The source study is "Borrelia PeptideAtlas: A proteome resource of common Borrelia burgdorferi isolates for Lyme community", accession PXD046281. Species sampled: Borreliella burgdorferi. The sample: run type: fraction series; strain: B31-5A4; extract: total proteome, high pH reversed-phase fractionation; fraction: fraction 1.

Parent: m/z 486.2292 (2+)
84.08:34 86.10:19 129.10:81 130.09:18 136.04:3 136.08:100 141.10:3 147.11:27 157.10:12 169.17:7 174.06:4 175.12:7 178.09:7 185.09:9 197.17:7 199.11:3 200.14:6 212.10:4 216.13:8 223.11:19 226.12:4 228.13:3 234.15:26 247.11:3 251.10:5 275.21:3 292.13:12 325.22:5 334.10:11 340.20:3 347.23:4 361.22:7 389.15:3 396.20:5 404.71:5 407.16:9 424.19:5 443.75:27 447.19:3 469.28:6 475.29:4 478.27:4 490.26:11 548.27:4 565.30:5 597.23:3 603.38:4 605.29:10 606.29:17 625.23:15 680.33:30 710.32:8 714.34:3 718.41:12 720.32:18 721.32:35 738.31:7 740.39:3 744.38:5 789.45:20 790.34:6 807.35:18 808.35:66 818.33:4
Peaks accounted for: none
Likeliest peptide: unidentified
Neutral mass: 970.444 Da